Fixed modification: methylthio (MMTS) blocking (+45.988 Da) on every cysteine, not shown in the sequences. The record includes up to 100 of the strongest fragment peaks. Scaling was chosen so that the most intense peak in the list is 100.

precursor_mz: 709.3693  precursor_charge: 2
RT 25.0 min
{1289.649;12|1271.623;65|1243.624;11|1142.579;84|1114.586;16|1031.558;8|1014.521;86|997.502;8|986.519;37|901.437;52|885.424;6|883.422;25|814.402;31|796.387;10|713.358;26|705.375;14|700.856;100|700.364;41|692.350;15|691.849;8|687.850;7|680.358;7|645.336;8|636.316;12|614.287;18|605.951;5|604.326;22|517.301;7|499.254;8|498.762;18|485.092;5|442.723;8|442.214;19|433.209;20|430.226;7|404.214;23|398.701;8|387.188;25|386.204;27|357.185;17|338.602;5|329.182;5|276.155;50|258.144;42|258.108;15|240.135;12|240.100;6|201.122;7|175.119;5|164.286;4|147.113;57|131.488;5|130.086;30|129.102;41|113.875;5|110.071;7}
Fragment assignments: 129.102 (y(1)-H2O) | 130.086 (y(1)-NH3) | 147.113 (y(1)) | 201.122 (int VT) | 240.100 (int EQ-H2O) | 258.108 (int EQ) | 258.144 (y(2)-H2O) | 276.155 (y(2)) | 329.182 (int SLQ) | 357.185 (b(3)) | 386.204 (y(3)-H2O) | 387.188 (y(3)-NH3) | 398.701 (b(7)-H2O++) | 404.214 (y(3)) | 430.226 (int TSLQ) | 442.214 (b(8)-H2O++) | 498.762 (b(9)-H2O++) | 499.254 (b(9)-NH3++) | 517.301 (y(4)) | 604.326 (y(5)) | 614.287 (b(5)) | 636.316 (b(11)++) | 700.364 (parent-H2O++) | 700.856 (parent-NH3++) | 705.375 (y(6)) | 713.358 (b(6)) | 796.387 (b(7)-H2O) | 814.402 (b(7)) | 883.422 (b(8)-H2O) | 901.437 (b(8)) | 986.519 (a(9)) | 997.502 (b(9)-NH3) | 1014.521 (b(9)) | 1114.586 (a(10)) | 1142.579 (b(10)) | 1243.624 (y(11)-H2O) | 1271.623 (b(11))
Leading candidate: RAEQEVTSLQEK 0.99
Mods: none | Elemental formula: C58H100N18O23 | Theoretical neutral mass: 1416.7209 Da | Precursor mass error: +2.2 ppm | Share of listed intensity explained: 87% | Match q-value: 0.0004 | Protein: Ecotropic viral integration site 5 (Evi5, A0A8I5ZM01) | Protein positions: 691-702 | Taxon: Rattus norvegicus | Measured neutral mass: 1416.724 Da | Residues the ladder does not order: R1-E3, Q4-E5

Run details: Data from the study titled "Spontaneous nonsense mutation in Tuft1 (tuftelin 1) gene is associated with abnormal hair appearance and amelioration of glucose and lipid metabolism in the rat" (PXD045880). Derived from Rattus norvegicus. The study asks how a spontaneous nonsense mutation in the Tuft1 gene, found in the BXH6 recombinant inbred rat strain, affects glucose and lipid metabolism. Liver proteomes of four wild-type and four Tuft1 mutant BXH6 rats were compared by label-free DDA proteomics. Experimental condition: strain: BXH6 recombinant inbred; material: liver; genotype: Tuft1 nonsense mutant. The enzyme used for digestion was trypsin. Recorded with HCD fragmentation (instrument: Orbitrap Exploris 480).